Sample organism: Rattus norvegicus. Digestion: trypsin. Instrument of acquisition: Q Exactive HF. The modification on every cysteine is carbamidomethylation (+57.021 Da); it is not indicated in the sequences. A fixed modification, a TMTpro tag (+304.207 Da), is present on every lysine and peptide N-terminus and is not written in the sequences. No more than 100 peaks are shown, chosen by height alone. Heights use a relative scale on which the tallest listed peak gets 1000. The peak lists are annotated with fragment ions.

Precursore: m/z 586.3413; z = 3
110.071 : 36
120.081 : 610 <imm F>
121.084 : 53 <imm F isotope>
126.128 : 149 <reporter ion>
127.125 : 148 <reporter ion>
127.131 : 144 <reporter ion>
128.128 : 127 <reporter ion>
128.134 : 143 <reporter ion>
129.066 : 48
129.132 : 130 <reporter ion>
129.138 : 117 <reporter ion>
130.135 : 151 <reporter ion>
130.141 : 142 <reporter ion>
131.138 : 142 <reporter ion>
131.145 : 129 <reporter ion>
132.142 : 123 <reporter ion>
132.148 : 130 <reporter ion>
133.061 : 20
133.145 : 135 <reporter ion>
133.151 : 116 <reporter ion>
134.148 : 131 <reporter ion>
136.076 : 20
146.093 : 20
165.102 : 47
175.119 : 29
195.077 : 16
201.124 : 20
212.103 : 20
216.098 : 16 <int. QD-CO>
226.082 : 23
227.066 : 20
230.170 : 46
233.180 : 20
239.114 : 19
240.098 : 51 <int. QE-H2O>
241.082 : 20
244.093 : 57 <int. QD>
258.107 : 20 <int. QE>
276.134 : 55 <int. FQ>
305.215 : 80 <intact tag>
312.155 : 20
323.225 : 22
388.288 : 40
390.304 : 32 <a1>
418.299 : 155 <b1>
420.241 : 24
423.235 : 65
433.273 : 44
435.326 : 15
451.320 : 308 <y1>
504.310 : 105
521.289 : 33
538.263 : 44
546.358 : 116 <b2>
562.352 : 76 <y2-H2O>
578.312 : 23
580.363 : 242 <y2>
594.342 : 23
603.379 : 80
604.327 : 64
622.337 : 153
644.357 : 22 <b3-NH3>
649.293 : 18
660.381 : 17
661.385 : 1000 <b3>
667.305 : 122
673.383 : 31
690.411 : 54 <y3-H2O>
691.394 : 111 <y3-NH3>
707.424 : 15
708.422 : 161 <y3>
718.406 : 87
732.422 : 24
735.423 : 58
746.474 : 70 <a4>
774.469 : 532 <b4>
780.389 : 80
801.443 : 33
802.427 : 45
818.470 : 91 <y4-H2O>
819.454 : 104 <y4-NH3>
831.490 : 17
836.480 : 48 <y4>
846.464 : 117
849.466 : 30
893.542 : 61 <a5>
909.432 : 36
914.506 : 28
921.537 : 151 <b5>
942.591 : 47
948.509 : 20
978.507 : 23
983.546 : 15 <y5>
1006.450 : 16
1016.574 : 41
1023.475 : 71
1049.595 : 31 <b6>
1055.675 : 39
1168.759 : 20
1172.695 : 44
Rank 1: LQDLFQQEK
Conf.: secure, 99%
Formula: C67[13C]14H131N15[15N]4O23
Mass error: +0.3 ppm
Share of listed intensity explained: 74%
Cleavages seen: 8 of 8
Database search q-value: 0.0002
Protein: 1-phosphatidylinositol 3-phosphate 5-kinase (Pikfyve, A0A8I5YBG1)
Protein positions: 1539-1547
Protein's organism: Rattus norvegicus
Order taken from the database: none
Probable second peptide in the scan: DTTINEIEDTFR, charge 3, m/z 586.63; its peaks: y1 175.119, y3 423.235, b2 521.289, y4 538.263, b3 622.337, y5 667.305, b4 735.423, y6 780.389, b5 849.466, y7 909.432, b6 978.507, y8 1023.475